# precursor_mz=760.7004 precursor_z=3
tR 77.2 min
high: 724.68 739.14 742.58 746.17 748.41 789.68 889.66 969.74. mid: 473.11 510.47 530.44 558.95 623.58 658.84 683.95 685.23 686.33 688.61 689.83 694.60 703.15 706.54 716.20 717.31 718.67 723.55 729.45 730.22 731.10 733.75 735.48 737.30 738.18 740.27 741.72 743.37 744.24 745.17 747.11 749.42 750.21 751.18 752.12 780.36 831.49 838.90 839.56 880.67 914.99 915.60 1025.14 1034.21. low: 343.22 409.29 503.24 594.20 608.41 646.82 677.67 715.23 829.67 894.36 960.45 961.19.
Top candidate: GGVEC[+57.0215]TVTC[+57.0215]TVGDLHAITPHR
Confidence in the match: very high, 99%
PTMs: carbamidomethylation on C5 and carbamidomethylation on C9
Molecular formula: C94H154N30O32S2
Calculated monoisotopic mass: 2279.0787 Da
Precursor mass error: +0.3 ppm
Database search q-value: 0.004
Protein match: Pro-apoptotic serine protease NMA111 (NMA111, P53920)
Position in protein: 377-397
Stretches of unproven order: G1-V3, D13-L14, H15-I17, P19-R21
Explained peaks:
  409.29 y3
  510.47 y4
  831.49 y7
  530.44 y9 2+
  558.95 y10 2+
  608.41 y11 2+
  658.84 y12 2+
  739.14 y13 2+
  789.68 y14 2+
  838.90 y15 2+
  889.66 y16 2+
  969.74 y17 2+
  1034.21 y18 2+
  689.83 y18 3+
  343.22 b4
  503.24 b5
  685.23 b7-H2O
  703.15 b7 or b20 3+
  686.33 b7-H2O M+1

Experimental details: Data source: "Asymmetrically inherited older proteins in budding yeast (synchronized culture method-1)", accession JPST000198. Material from Saccharomyces cerevisiae was analysed. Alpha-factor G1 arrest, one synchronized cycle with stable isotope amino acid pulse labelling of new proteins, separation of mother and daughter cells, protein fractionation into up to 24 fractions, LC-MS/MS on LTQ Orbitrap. Experimental condition: material: daughter cells; treatment: alpha-factor synchronization; time: one cell cycle after G1 release; fraction: fraction 14. The protease used was trypsin. Acquired on LTQ Orbitrap. Fragments were measured at unit resolution, so match them within 0.5 m/z.